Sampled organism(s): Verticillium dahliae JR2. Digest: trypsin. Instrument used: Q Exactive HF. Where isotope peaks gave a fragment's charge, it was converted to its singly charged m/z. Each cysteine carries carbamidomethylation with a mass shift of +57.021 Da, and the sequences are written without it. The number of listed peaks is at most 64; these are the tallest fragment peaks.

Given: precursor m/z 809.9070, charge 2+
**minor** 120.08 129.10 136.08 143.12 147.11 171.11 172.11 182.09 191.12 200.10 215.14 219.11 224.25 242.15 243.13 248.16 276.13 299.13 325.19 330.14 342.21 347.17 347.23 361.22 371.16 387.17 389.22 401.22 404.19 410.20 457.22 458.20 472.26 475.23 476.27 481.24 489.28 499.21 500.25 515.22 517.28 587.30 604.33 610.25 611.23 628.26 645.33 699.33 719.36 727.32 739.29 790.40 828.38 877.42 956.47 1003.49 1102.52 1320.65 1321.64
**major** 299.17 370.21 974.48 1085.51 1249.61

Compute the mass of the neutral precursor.
Applying (m/z − 1.00728) × 2 yields 1617.799 Da.

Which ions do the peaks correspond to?
y1 at 147.11; y2 at 248.16; y3 at 347.23; y4 at 476.27; y5 at 604.33; y6 at 719.36; y7 at 790.40; y8 at 877.42; y9 at 974.48; y10 at 1102.52; y11 at 1249.61; y12 at 1320.65; b2 at 171.11; b3 at 299.17; b4 at 370.21; b5 at 517.28; b6 at 645.33; y1-H2O at 129.10; y5-NH3 at 587.30; y9-H2O at 956.47; y10-NH3 at 1085.51; b5-NH3 at 500.25; a2 at 143.12; a4 at 342.21; a5 at 489.28; QA-CO internal at 172.11; AF-CO internal at 191.12; QA internal at 200.10; AF internal at 219.11; LQ internal at 242.15; FQ internal at 276.13; QAF internal at 347.17; PSAD internal at 371.16; QAFQ internal at 475.23; PSADQE internal at 628.26; imm(F) at 120.08

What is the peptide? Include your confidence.
GLQAFQPSADQEVTK
Conf.: near certain
Alternative assignments: -

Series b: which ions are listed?
b2, b3, b4, b5 and b6.

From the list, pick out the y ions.
y1, y2, y3, y4, y5, y6, y7, y8, y9, y10, y11 and y12.